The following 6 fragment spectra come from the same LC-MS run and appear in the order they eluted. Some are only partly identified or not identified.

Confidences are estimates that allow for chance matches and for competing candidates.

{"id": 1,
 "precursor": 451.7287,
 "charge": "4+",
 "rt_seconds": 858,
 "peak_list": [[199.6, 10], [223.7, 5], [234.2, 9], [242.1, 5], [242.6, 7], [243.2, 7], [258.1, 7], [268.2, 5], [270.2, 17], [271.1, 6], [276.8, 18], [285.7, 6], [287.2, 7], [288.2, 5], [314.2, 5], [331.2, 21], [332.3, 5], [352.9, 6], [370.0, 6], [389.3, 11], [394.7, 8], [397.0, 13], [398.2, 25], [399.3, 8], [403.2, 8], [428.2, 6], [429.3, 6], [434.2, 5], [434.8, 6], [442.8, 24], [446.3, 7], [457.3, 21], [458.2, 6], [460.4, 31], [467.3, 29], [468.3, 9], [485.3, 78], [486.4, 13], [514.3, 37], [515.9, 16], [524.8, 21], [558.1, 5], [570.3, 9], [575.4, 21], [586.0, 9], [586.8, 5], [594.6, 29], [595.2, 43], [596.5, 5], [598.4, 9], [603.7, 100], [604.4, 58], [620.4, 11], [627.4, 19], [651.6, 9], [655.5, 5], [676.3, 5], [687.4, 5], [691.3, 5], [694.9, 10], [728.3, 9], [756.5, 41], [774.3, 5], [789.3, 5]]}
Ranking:
1) RLQSIGTENTEEN(deam)RR [highly likely, 95%]
Modifications: deamidation on N13
Intensity explained: 53%
Peaks accounted for: 331.2 is y2; 446.3 is y3; 460.4 is y7++; 524.8 is y8++; 603.7 is y10++; 270.2 is b2; 398.2 is b3; 199.6 is b3++; 485.3 is b4; 598.4 is b5; 655.5 is b6; 756.5 is b7; 314.2 is y2-NH3; 429.3 is y3-NH3; 515.9 is y8-H2O++; 694.9 is y12-H2O++; 467.3 is b4-H2O; 457.3 is a4; 627.4 is a6; 575.4 is y4 or y9++; 399.3 is b3 13C; 486.4 is b4 13C

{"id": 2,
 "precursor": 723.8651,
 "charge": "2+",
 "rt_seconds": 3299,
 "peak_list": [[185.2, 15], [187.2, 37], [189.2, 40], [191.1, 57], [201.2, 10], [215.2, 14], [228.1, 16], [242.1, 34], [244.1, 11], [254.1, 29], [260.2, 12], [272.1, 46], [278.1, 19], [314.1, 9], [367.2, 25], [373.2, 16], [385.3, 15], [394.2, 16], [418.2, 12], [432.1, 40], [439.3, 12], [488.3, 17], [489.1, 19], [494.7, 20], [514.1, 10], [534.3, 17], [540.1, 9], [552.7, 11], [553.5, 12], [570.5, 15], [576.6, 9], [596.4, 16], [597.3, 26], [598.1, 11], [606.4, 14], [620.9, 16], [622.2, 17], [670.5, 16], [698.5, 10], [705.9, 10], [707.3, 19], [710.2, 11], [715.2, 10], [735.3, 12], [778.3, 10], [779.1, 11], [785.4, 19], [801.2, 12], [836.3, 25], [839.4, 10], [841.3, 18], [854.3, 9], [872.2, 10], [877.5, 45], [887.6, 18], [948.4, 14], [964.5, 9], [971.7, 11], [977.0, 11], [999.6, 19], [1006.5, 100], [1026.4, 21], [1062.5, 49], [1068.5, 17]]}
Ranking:
1) GITINAAHVEYSTA [almost certain, 99%]
Modifications: none
Intensity explained: 35%
Peaks accounted for: 191.1 is y2; 278.1 is y3; 948.4 is y9; 1062.5 is y10; 272.1 is b3; 385.3 is b4; 570.5 is b6; 1006.5 is b10; 254.1 is b3-H2O; 367.2 is b4-H2O; 244.1 is a3; 439.3 is y8++ or b9++; 877.5 is y8 or b9

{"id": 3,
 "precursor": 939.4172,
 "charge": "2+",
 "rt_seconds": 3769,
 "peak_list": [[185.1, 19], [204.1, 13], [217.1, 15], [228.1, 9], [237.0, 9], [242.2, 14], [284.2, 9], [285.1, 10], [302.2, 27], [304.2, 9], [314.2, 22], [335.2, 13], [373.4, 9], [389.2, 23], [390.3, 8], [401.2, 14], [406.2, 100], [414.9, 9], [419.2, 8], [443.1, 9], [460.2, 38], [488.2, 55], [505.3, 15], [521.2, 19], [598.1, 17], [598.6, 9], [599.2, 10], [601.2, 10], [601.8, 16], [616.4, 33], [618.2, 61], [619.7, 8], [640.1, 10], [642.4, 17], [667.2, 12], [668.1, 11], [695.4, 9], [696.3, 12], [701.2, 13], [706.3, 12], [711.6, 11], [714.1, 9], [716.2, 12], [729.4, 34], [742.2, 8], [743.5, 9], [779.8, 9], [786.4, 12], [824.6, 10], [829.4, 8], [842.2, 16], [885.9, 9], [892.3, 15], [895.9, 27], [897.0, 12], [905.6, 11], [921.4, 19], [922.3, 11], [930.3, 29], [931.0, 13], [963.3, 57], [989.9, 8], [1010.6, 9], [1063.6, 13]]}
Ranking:
1) SPFGVQIGEAC(cam)NPN(deam)AC(cam)R [almost certain, 98%]
Modifications: carbamidomethylation on C11, deamidation on N14 and carbamidomethylation on C16
Intensity explained: 51%
Peaks accounted for: 335.2 is y2; 406.2 is y3; 521.2 is y4; 618.2 is y5; 892.3 is y7; 963.3 is y8; 895.9 is y16++; 185.1 is b2; 389.2 is b4; 488.2 is b5; 616.4 is b6; 729.4 is b7; 786.4 is b8; 601.2 is y5-NH3; 304.2 is a3; 460.2 is a5; 930.3 is precursor-H2O++; 390.3 is b4 13C

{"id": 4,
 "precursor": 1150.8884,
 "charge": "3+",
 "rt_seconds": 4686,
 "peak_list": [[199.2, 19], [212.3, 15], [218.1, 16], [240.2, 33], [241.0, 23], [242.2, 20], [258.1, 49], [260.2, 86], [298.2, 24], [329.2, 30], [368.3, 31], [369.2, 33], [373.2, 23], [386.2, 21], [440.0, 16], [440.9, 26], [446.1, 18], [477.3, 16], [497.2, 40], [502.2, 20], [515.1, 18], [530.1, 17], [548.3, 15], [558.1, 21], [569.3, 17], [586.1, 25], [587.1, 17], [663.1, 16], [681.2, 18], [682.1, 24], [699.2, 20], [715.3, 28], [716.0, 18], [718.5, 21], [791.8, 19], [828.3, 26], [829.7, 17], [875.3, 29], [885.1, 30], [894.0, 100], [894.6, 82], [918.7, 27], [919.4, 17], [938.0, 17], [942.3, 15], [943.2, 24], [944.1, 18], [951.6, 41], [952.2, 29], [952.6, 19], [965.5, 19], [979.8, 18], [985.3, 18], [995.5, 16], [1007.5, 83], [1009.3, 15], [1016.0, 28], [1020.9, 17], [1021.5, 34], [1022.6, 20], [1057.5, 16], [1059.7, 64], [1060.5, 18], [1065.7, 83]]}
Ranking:
1) EQQEAIEHIDEVQN(deam)EIDRLNEQASEEILK [more likely than not, 75%]
2) EQQEAIEHIDEVQNEIDRLN(deam)EQASEEILK [less likely, 15%]
3) EQQEAIEHIDEVQNEIDRLNEQ(deam)ASEEILK [less likely, 5%]
Same sequence; the site is what is uncertain.
Peaks accounted for for the first candidate: 260.2 is y2; 373.2 is y3; 502.2 is y4; 718.5 is y6; 894.0 is y15++; 951.6 is y16++; 875.3 is y22+++; 979.8 is y25+++; 258.1 is b2; 386.2 is b3; 515.1 is b4; 586.1 is b5; 699.2 is b6; 828.3 is b7; 965.5 is b8; 497.2 is b4-H2O; 681.2 is b6-H2O; 829.7 is y14++ or y21+++

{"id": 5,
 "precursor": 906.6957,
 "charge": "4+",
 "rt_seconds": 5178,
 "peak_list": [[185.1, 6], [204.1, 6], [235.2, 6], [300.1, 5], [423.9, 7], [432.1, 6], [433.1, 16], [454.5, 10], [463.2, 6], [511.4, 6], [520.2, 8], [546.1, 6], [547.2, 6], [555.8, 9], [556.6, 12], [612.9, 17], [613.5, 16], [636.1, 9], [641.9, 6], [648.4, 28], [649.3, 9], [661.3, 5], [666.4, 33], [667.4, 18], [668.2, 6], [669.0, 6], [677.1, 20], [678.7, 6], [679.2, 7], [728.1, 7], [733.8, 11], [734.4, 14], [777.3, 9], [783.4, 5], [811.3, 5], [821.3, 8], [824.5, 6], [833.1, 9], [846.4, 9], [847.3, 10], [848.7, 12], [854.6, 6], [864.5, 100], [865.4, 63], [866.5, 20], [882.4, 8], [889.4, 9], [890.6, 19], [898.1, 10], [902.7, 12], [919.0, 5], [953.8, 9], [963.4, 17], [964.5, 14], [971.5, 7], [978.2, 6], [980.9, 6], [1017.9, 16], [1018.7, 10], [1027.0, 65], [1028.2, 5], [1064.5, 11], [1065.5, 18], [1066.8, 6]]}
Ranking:
1) HDREGLLSMANAGPNTN(deam)GSQFFITTVPTPHLDGK [less likely, 35%]
2) anything else [more likely than not, 65%]
Peaks accounted for: 204.1 is y2; 432.1 is y4; 666.4 is y6; 864.5 is y8; 963.4 is y9; 1064.5 is y10; 821.3 is b7; 555.8 is b10++; 612.9 is b11++; 677.1 is b13++; 890.6 is b17++; 919.0 is b18++; 733.8 is b21+++; 846.4 is y8-H2O; 971.5 is y18-H2O++; 235.2 is b2-H2O; 520.2 is b4-H2O or b9++; 667.4 is y6 13C; 865.4 is y8 13C

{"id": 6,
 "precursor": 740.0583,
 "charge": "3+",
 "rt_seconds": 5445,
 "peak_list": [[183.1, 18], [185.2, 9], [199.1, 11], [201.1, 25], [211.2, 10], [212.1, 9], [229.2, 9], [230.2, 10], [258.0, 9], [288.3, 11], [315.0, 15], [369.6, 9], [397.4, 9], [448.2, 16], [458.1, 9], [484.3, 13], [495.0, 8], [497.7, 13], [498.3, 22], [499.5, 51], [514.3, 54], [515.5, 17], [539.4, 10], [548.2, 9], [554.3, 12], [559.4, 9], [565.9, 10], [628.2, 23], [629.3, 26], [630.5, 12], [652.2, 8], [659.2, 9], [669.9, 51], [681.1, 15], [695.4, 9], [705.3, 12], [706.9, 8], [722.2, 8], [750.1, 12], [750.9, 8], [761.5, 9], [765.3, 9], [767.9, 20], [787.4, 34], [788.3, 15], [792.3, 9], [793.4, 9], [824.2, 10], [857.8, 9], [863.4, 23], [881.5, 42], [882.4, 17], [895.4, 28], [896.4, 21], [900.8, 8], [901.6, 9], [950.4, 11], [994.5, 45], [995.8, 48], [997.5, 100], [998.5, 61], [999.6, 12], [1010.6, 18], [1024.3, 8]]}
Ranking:
1) MRDSYIEVLLPLGTDPELR picked at isotope +1 [almost certain, 99%]
Modifications: none
Intensity explained: 41%
Peaks accounted for: 288.3 is y2; 514.3 is y4; 629.3 is y5; 787.4 is y7; 997.5 is y9; 499.5 is y9++; 895.4 is b7; 448.2 is b7++; 994.5 is b8; 554.3 is b9++; 706.9 is b12-H2O++; 515.5 is y4 13C; 630.5 is y5 13C; 788.3 is y7 13C; 998.5 is y9 13C

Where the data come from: Species: Mus musculus. Conditions of this sample: material: oncogene-expressing (E1A, HRas G12V) mouse embryonic fibroblasts; genotype: Rnf144b knockdown (shRNA); medium: DMEM with 10% FBS. Digested with trypsin. Instrument: Orbitrap Eclipse (fragmentation by HCD). MS2 resolution: low (0.5 m/z tolerance).